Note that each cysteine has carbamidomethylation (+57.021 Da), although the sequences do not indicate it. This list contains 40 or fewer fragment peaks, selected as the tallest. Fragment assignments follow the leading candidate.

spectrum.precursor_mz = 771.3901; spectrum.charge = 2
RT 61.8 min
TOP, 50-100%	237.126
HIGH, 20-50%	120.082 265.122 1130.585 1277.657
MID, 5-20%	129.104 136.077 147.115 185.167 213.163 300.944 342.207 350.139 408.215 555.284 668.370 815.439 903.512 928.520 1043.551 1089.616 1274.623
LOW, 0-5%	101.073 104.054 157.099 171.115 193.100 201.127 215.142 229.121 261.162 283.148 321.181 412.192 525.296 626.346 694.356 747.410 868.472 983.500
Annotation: immonium F at 120.082 | y1-18 at 129.104 | immonium Y at 136.077 | y1 at 147.115 | internal DI-28 at 201.127 | internal DI at 229.121 | a2 at 237.126 | internal IF at 261.162 | b2 at 265.122 | y3 at 321.181 | internal FSD at 350.139 | y4 at 408.215 | b3 at 412.192 | y5 at 555.284 | y6 at 668.370 | y7 at 815.439 | y8 at 928.520 | y9 at 1043.551 | y10 at 1130.585 | y11 at 1277.657
First choice: TYFSDIFLFSSSK
ID confidence: confident, 99%
Could also be: -
Modified residues: none; Chemical formula: C74H104N14O22; Mass error: +13.4 ppm; Matched intensity: 77%; Source protein: DNA-directed RNA polymerase subunit alpha C-terminal domain-containing protein (RAK27_13110, A0AAW9K770); Protein positions: 165-177; Residues whose order the peaks leave open: T1-Y2

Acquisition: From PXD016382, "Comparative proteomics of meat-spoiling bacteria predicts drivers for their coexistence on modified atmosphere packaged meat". Peptides were generated by digestion with trypsin. Mass spectrometer Q Exactive HF-X, fragmentation HCD.